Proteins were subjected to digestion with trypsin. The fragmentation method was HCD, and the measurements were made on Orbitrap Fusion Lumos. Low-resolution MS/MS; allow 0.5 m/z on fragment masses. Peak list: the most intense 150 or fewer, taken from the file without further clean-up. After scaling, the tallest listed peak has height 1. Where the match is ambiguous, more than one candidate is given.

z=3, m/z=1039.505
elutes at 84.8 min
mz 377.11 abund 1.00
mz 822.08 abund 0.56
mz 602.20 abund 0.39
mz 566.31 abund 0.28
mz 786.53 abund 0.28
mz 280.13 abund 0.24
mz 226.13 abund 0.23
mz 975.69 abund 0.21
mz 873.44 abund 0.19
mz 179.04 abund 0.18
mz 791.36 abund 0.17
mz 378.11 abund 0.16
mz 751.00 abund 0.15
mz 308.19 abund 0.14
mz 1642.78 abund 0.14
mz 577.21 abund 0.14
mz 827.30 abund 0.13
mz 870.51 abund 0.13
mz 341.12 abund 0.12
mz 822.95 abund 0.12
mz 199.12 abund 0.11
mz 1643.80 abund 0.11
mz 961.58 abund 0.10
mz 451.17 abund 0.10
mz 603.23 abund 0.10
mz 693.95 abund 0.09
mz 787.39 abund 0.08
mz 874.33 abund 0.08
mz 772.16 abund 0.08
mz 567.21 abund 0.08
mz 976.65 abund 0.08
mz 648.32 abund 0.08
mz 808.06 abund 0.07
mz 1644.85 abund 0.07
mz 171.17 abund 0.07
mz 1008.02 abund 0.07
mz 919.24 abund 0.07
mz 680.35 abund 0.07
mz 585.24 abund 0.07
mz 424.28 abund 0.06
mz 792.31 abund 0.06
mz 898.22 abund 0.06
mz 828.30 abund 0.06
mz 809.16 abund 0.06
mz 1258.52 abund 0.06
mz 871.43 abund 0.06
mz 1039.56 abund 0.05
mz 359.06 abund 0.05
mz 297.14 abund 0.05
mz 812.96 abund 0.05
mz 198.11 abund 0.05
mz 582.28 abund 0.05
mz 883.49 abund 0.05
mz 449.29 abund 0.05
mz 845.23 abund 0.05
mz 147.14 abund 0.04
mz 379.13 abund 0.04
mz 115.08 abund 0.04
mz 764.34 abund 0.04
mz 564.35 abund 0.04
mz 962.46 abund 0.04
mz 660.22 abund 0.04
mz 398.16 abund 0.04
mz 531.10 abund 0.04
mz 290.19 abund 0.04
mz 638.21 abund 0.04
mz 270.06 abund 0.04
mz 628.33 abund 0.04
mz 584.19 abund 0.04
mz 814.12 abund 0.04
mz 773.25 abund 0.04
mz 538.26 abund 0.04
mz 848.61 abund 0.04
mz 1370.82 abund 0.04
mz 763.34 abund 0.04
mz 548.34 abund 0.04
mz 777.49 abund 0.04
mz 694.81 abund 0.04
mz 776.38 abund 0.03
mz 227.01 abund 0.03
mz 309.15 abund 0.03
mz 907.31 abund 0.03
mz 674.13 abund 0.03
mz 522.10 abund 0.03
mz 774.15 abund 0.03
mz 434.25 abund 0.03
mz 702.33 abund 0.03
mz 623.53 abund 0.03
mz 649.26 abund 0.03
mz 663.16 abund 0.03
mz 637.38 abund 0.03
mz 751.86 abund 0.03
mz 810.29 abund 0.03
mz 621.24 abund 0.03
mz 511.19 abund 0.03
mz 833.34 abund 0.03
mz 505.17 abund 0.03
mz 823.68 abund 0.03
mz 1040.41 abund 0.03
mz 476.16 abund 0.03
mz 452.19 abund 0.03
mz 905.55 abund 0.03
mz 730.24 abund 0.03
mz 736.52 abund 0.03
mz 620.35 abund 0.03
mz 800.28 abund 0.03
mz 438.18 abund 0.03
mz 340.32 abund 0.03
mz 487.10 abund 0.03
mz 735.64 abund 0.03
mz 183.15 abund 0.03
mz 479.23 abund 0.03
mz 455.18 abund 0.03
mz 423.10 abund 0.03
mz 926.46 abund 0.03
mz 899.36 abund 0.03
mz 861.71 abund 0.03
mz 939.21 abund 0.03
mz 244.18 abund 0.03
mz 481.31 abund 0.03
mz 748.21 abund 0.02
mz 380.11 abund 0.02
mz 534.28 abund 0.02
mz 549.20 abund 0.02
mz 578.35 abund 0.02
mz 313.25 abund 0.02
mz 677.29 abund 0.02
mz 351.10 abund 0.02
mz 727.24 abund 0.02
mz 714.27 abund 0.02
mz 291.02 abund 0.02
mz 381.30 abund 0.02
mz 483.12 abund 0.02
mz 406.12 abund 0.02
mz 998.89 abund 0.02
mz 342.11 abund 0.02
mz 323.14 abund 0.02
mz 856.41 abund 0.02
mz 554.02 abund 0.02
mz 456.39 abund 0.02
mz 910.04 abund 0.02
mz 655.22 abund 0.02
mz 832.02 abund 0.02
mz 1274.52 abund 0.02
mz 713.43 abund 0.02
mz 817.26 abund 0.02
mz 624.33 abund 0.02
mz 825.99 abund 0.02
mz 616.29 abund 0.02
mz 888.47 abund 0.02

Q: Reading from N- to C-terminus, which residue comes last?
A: Residue: cysteine (C).

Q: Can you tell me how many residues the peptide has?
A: The peptide is 31 residues long.

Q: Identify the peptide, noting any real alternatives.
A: TPAQLAGHMQTHLGGAAPPIPGDAPQPQPTC(+57.02)
Conf.: high, 99%

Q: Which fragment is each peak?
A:
- 377.11: y3
- 822.08: b17++
- 602.20: y5
- 786.53: b16++
- 280.13: y2
- 975.69: b20++
- 179.04: y1
- 378.11: y3 iso1
- 751.00: b15++
- 1642.78: b17
- 827.30: y7
- 870.51: b18++
- 199.12: b2
- 1643.80: b17 iso1
- 603.23: y5 iso1
- 693.95: b13++
- 585.24: y5-NH3
- 828.30: y7 iso1
- 359.06: y3-H2O
- 582.28: b6
- 398.16: b4
- 270.06: b3
- 584.19: y5-H2O
- 776.38: b8
- 511.19: b5
- 505.17: y4
- 730.24: y6

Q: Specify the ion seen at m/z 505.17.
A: m/z 505.17 corresponds to y4, i.e. the last 4 residues (QPTC), charge 1+.

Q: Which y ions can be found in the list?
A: y1, y2, y3, y4, y5, y6 and y7.

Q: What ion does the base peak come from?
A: m/z 377.11 is assigned as y3, that is, the last 3 residues (PTC), charge 1+.

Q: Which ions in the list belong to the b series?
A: b2, b3, b4, b5, b6, b8, b13, b15, b16, b17, b18 and b20.